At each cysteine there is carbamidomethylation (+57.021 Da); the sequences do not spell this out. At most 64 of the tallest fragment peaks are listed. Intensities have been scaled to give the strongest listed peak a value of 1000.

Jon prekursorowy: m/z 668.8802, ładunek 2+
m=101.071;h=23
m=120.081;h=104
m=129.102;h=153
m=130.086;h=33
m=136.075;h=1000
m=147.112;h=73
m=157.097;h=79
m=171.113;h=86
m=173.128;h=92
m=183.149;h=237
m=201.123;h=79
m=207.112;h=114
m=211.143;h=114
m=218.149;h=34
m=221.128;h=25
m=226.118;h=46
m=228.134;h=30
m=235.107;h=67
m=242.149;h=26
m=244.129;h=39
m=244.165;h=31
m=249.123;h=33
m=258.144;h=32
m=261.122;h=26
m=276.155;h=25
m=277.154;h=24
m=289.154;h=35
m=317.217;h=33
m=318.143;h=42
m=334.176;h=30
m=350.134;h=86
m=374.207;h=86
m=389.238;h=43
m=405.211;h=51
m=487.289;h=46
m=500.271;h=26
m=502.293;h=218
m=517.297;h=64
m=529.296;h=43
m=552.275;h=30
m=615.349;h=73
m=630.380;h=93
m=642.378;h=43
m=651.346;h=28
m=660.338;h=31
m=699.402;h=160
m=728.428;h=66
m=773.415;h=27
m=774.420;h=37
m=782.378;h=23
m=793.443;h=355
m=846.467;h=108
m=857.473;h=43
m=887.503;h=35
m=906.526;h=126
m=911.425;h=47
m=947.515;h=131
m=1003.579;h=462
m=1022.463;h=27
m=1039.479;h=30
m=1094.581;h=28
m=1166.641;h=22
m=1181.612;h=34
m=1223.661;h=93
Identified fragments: 101.071 imm(Q), 129.102 y1-H2O, 130.086 y1-NH3, 136.075 imm(Y), 147.112 y1, 171.113 b2, 183.149 internal PI-CO, 211.143 internal PI, 242.149 internal LQ, 258.144 y2-H2O, 261.122 internal YP, 276.155 y2, 277.154 internal IY, 318.143 internal GYP, 334.176 b3, 374.207 internal YPI, 389.238 y3, 405.211 internal YLQ, 487.289 internal PIYL, 500.271 y4-NH3, 502.293 y8^2, 517.297 y4, 615.349 internal PIYLQ, 630.380 y5, 728.428 internal PIYLQL, 793.443 y6, 906.526 y7, 1003.579 y8, 1166.641 y9, 1223.661 y10
Proposed sequence: IGYPIYLQLEK [secure]
Modified residues: none | Chemical formula: C65H101N13O17 | Calculated monoisotopic mass: 1335.7438 Da | Precursor error: +1.5 ppm | Matched intensity: 67% | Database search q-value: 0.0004 | Peptide ends: one end was not made by the enzyme

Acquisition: Sampled organism(s): Actinia fragacea. Digested with trypsin. The experiment used Q Exactive HF as its mass spectrometer.